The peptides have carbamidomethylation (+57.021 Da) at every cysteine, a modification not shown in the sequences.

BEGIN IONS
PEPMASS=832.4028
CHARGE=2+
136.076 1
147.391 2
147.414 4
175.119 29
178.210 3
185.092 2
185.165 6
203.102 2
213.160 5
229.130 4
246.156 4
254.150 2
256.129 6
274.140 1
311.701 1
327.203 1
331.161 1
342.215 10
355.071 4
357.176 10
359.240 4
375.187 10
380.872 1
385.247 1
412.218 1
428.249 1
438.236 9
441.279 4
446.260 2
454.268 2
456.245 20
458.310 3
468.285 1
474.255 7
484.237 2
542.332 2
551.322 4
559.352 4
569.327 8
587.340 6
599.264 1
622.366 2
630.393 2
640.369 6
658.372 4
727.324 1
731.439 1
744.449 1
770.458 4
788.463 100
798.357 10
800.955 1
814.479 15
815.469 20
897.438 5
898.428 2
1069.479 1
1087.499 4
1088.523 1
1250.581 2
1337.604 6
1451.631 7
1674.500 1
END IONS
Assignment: VLNSYW(kyn)VAQDSSYK 0.40
Measured neutral mass: 1662.791 Da
Annotation: [(484.24, "y4"), (599.26, "y5"), (727.32, "y6"), (798.36, "y7"), (897.44, "y8"), (1087.50, "y9"), (1250.58, "y10"), (1337.60, "y11"), (1451.63, "y12"), (213.16, "b2"), (327.20, "b3"), (1069.48, "y9-18"), (185.17, "a2"), (136.08, "Imm-Y")]

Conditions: The study's record names Spodoptera frugiperda and Trichoplusia ni. Recorded for this sample: strain: High Five; material: cells; extract: tryptic peptides, high pH reversed-phase prefractionated; method: MaxQuant Andromeda peak list, HCD FTMS. Proteins were cut into peptides with trypsin. Charge deconvolution was applied to those fragments whose charge was readable.